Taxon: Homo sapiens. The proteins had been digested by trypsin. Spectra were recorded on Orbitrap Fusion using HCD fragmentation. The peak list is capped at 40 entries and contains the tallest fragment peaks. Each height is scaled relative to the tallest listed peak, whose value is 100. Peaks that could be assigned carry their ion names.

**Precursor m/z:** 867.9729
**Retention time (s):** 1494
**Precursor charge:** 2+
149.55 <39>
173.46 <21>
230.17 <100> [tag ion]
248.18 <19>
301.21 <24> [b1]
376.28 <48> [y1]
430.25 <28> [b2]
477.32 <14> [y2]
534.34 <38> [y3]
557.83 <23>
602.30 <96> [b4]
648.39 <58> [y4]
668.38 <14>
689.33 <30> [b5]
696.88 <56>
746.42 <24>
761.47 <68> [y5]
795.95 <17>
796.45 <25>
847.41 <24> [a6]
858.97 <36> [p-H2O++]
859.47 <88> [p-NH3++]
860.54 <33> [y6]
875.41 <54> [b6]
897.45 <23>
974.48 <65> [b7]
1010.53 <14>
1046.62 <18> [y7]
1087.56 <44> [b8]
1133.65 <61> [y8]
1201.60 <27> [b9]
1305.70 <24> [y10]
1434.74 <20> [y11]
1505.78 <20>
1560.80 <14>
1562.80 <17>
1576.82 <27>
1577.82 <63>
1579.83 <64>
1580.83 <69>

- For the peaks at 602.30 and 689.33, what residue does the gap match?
  With a residue mass of 87.03, serine (S) matches the gap of 87.03.

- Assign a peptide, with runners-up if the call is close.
  (+229.16)-AEGDSWVLNGTK(+229.16) (very high)

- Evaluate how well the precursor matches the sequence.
  Error -2.4 ppm vs. calculated m/z 867.9750.